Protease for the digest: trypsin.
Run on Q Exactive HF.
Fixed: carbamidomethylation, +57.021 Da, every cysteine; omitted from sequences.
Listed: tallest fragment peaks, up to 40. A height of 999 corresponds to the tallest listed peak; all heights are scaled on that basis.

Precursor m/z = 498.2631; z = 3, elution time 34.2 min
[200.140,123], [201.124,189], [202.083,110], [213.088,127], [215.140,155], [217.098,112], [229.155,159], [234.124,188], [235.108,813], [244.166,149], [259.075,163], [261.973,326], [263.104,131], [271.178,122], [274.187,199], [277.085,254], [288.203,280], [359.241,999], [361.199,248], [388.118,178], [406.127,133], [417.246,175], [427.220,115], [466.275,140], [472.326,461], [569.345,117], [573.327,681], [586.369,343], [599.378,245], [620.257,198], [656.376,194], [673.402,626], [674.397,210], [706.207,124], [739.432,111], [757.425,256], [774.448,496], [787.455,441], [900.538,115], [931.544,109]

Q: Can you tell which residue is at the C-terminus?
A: It is arginine (R).

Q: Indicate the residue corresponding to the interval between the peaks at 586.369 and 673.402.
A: A residue mass of 87.032, that of serine (S), matches the observed gap of 87.033.

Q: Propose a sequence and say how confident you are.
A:
  LTEM[Oxidation]EVTSNIALR, almost certain, 99%

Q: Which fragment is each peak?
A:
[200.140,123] [?], [201.124,189] [int(VT)], [202.083,110] [int(SN)], [213.088,127] [?], [215.140,155] [b2], [217.098,112] [?], [229.155,159] [?], [234.124,188] [?], [235.108,813] [?], [244.166,149] [?], [259.075,163] [int(EM[Oxidation]-H2O)], [261.973,326] [?], [263.104,131] [?], [271.178,122] [y2-NH3], [274.187,199] [?], [277.085,254] [int(EM[Oxidation])], [288.203,280] [y2], [359.241,999] [y3], [361.199,248] [?], [388.118,178] [int(EM[Oxidation]E-H2O)], [406.127,133] [int(EM[Oxidation]E)], [417.246,175] [?], [427.220,115] [b4-CH4SO], [466.275,140] [?], [472.326,461] [y4], [569.345,117] [y5-NH3], [573.327,681] [?], [586.369,343] [y5], [599.378,245] [?], [620.257,198] [b5], [656.376,194] [y6-NH3], [673.402,626] [y6], [674.397,210] [?], [706.207,124] [?], [739.432,111] [?], [757.425,256] [y7-NH3], [774.448,496] [y7], [787.455,441] [?], [900.538,115] [?], [931.544,109] [?]

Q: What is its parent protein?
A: Inter-alpha-trypsin inhibitor heavy chain H4-like isoform X1 (LOC113522488, A0A6J3CFW0), residues 64 to 76.

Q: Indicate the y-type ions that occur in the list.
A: y2, y3, y4, y5, y6 and y7.